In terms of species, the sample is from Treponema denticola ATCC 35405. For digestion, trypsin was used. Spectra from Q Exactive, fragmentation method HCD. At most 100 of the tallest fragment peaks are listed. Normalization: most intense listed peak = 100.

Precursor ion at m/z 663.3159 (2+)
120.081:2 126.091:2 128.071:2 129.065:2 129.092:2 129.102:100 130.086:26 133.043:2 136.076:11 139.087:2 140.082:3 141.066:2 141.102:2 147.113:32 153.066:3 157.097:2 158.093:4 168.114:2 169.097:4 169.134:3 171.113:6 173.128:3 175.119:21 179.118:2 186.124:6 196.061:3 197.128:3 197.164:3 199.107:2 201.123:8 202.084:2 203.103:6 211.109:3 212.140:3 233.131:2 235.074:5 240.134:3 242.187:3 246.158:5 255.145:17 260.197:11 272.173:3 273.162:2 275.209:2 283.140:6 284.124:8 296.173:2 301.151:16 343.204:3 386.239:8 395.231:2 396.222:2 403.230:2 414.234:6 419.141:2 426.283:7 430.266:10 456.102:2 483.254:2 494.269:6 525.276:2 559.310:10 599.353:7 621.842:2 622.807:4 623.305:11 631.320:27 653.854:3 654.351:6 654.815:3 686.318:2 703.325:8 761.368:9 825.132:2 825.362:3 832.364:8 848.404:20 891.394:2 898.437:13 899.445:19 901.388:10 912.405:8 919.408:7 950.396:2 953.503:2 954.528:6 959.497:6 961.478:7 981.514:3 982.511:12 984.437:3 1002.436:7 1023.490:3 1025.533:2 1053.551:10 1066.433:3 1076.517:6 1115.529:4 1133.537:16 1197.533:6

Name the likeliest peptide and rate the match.
KGDLSSDESM[+15.9949]IK
Estimated confidence: confident, 99%

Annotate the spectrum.
147.113 -> y1 | 260.197 -> y2 | 494.269 -> y4 | 623.305 -> y5 | 825.362 -> y7 | 912.405 -> y8 | 1197.533 -> y11 | 186.124 -> b2 | 301.151 -> b3 | 414.234 -> b4 | 703.325 -> b7 | 832.364 -> b8 | 919.408 -> b9 | 1066.433 -> b10 | 129.102 -> y1-H2O | 130.086 -> y1-NH3 | 242.187 -> y2-H2O | 430.266 -> y4-CH4SO | 559.310 -> y5-CH4SO | 761.368 -> y7-CH4SO | 848.404 -> y8-CH4SO | 961.478 -> y9-CH4SO | 1076.517 -> y10-CH4SO | 1133.537 -> y11-CH4SO | 168.114 -> b2-H2O | 169.097 -> b2-NH3 | 283.140 -> b3-H2O | 284.124 -> b3-NH3 | 396.222 -> b4-H2O | 483.254 -> b5-H2O | 901.388 -> b9-H2O | 1002.436 -> b10-CH4SO | 1115.529 -> b11-CH4SO | 386.239 -> a4 | 631.320 -> precursor-CH4SO^2 | 654.815 -> precursor-NH3^2 | 419.141 -> int SSDE

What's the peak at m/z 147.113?
mz=147.113; ion=y1; description=the last residue (K), charge 1+